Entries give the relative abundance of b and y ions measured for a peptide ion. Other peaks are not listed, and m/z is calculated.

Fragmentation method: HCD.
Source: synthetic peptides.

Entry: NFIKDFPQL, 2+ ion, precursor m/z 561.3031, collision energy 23
(132.102 54.00) y(1)+;
(260.160 18.99) y(2)+;
(262.119 71.00) b(2)+;
(357.213 50.00) y(3)+;
(375.203 21.00) b(3)+;
(431.727 27.00) b(7)++;
(495.756 77.98) b(8)++;
(504.282 20.00) y(4)+;
(747.404 56.98) y(6)+;
(765.393 73.00) b(6)+;
(860.488 100.00) y(7)+;
(862.446 24.00) b(7)+;
(990.504 46.00) b(8)+

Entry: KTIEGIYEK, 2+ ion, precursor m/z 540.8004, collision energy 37
(147.113 51.02) y(1)+;
(230.150 12.24) b(2)+;
(276.155 34.70) y(2)+;
(343.234 4.08) b(3)+;
(439.219 100.00) y(3)+;
(472.277 6.12) b(4)+;
(529.298 12.24) b(5)+;
(552.303 10.20) y(4)+;
(609.324 59.19) y(5)+;
(642.382 24.49) b(6)+;
(738.367 55.11) y(6)+;
(805.445 10.20) b(7)+;
(851.451 59.19) y(7)+;
(934.488 16.33) b(8)+;
(952.499 73.49) y(8)+

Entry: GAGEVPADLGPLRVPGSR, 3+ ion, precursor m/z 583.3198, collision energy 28
(129.066 2.00) b(2)+;
(186.087 1.00) b(3)+;
(315.130 7.00) b(4)+;
(414.198 5.00) b(5)+;
(526.322 9.00) y(10)++;
(583.836 4.00) y(11)++;
(619.354 2.00) y(12)++;
(667.881 100.00) y(13)++;
(717.415 16.00) y(14)++;
(781.936 3.00) y(15)++;
(810.447 12.00) y(16)++

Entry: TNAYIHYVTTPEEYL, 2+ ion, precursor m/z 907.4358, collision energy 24
(132.102 7.00) y(1)+;
(216.098 10.00) b(2)+;
(287.135 8.00) b(3)+;
(295.165 58.01) y(2)+;
(424.208 6.00) y(3)+;
(450.198 4.00) b(4)+;
(553.250 2.00) y(4)+;
(563.282 2.00) b(5)+;
(582.788 2.00) b(10)++;
(650.303 100.00) y(5)+;
(695.836 9.00) b(12)++;
(700.341 11.00) b(6)+;
(751.351 26.00) y(6)+;
(760.357 35.01) b(13)++;
(841.888 13.00) b(14)++;
(852.399 4.00) y(7)+;
(863.405 21.00) b(7)+;
(962.473 41.99) b(8)+;
(1063.521 24.00) b(9)+;
(1164.568 58.01) b(10)+;
(1251.589 3.00) y(10)+;
(1364.673 2.00) y(11)+;
(1390.664 13.00) b(12)+;
(1519.706 45.00) b(13)+;
(1527.737 2.00) y(12)+

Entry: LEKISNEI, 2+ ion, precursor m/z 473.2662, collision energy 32
(132.102 25.00) y(1)+;
(243.134 99.02) b(2)+;
(261.145 6.00) y(2)+;
(343.198 8.00) b(6)++;
(352.203 37.99) y(6)++;
(371.229 5.00) b(3)+;
(407.719 64.99) b(7)++;
(416.724 40.99) y(7)++;
(462.219 4.00) y(4)+;
(575.304 35.01) y(5)+;
(685.388 24.00) b(6)+;
(703.398 100.00) y(6)+;
(814.430 25.00) b(7)+;
(832.441 50.00) y(7)+

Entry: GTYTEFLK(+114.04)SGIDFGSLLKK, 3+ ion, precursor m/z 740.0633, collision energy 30
(147.113 11.00) y(1)+;
(159.076 22.00) b(2)+;
(275.208 17.00) y(2)+;
(322.140 5.00) b(3)+;
(388.292 9.00) y(3)+;
(396.753 13.00) y(7)++;
(423.187 12.00) b(4)+;
(454.266 9.00) y(8)++;
(501.376 4.00) y(4)+;
(510.808 3.00) y(9)++;
(539.319 8.00) y(10)++;
(552.230 5.00) b(5)+;
(582.835 18.01) y(11)++;
(588.408 6.00) y(5)+;
(645.429 29.00) y(6)+;
(699.298 4.00) b(6)+;
(703.904 54.98) y(12)++;
(713.846 2.00) b(12)++;
(760.446 47.00) y(13)++;
(792.498 36.01) y(7)+;
(812.383 6.00) b(7)+;
(833.980 77.00) y(14)++;
(898.501 58.98) y(15)++;
(907.525 58.01) y(8)+;
(949.025 100.00) y(16)++;
(1020.609 9.00) y(9)+;
(1030.557 45.00) y(17)++;
(1036.539 2.00) b(18)++;
(1054.520 4.00) b(8)+;
(1077.630 23.00) y(10)+;
(1164.662 48.00) y(11)+;
(1198.574 4.00) b(10)+;
(1406.800 10.00) y(12)+;
(1519.884 2.00) y(13)+

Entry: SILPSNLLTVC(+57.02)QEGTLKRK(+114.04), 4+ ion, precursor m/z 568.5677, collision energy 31
(201.123 33.01) b(2)+;
(261.156 3.00) y(1)+;
(314.207 7.00) b(3)+;
(408.756 2.00) y(6)++;
(411.884 1.00) y(9)+++;
(417.257 3.00) y(2)+;
(444.907 1.00) y(10)+++;
(473.277 2.00) y(7)++;
(478.589 2.00) y(11)+++;
(537.307 6.00) y(8)++;
(545.352 4.00) y(3)+;
(612.335 12.00) b(6)+;
(617.322 52.00) y(9)++;
(653.354 21.00) y(16)+++;
(658.436 2.00) y(4)+;
(666.856 30.00) y(10)++;
(691.049 12.00) y(17)+++;
(717.380 100.00) y(11)++;
(725.419 16.00) b(7)+;
(759.484 2.00) y(5)+;
(773.922 30.00) y(12)++;
(816.505 11.00) y(6)+;
(830.464 6.00) y(13)++;
(838.503 2.00) b(8)+;
(887.486 6.00) y(14)++;
(931.002 11.00) y(15)++;
(945.548 5.00) y(7)+;
(979.528 2.00) y(16)++;
(1073.606 4.00) y(8)+;
(1233.637 5.00) y(9)+

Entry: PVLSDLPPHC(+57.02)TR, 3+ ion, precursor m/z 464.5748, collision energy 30
(175.119 10.00) y(1)+;
(197.128 38.99) b(2)+;
(276.167 2.00) y(2)+;
(287.132 10.00) y(4)++;
(310.213 7.00) b(3)+;
(335.658 22.00) y(5)++;
(384.185 100.00) y(6)++;
(397.245 2.00) b(4)+;
(436.197 10.00) y(3)+;
(440.727 10.00) y(7)++;
(512.271 18.99) b(5)+;
(541.756 15.00) y(9)++;
(573.256 14.00) y(4)+;
(598.298 12.00) y(10)++;
(625.356 11.00) b(6)+;
(647.832 2.00) y(11)++;
(670.309 62.99) y(5)+;
(767.362 95.02) y(6)+;
(880.446 7.00) y(7)+;
(956.520 2.00) b(9)+;
(995.473 5.00) y(8)+;
(1082.505 10.00) y(9)+